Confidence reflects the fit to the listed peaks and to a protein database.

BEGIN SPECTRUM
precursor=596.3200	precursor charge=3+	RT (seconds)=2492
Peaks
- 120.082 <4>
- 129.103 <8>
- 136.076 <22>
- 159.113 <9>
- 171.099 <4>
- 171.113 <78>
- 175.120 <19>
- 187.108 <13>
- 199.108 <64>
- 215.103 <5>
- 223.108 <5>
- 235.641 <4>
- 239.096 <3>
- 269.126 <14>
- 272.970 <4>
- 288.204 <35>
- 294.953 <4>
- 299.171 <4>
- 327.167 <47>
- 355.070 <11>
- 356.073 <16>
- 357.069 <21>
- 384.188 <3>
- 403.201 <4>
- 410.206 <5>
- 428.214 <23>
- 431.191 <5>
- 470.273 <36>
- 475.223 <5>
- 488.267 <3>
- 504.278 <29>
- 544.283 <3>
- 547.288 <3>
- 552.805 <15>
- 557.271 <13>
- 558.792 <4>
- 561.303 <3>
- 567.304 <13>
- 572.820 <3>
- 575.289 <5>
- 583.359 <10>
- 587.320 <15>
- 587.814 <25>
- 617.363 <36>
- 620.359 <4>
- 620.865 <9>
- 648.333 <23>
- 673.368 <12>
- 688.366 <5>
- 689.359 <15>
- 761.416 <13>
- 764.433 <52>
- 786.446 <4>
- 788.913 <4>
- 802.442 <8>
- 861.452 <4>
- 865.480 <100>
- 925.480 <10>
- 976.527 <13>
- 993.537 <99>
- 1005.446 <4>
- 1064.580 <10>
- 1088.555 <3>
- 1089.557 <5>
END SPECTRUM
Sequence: HIGAQ(deam)KSAQTFLSEIR [95%]
Modifications: deamidation on Q5 | Molecular formula: C78H127N23O25 | Calculated mass: 1785.9373 Da | Matched intensity: 38% | Cleavages seen: 8 of 15 | Protein's organism: Homo sapiens | Residues whose order the peaks leave open: H1-S7, S13-E14
Peaks accounted for:
120.082,immonium F
175.120,y1
288.204,y2
488.267,y8-18^2+
504.278,y4
567.304,y10-18^2+
617.363,y5
764.433,y6
865.480,y7
993.537,y8
1064.580,y9

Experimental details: The origin of the sample is Homo sapiens. Fragmentation by HCD.